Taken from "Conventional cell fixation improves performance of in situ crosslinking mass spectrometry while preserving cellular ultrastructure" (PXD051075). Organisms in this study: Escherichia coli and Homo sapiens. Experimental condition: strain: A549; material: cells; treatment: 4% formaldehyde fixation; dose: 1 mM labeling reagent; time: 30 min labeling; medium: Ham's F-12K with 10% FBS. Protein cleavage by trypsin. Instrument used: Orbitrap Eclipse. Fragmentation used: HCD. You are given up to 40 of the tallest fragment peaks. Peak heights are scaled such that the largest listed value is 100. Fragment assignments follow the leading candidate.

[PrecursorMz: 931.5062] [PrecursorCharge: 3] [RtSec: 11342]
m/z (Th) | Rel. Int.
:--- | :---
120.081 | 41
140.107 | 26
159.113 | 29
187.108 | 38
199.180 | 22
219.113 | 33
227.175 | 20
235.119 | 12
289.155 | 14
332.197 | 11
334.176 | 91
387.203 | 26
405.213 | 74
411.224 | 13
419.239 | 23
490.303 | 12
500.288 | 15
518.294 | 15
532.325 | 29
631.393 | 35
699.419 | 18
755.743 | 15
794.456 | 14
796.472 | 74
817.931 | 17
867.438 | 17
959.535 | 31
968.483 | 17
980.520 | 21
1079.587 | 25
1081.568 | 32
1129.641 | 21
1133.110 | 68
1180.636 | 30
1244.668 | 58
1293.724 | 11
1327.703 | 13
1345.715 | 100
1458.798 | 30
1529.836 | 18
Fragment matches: no ion series assigned
ID: unknown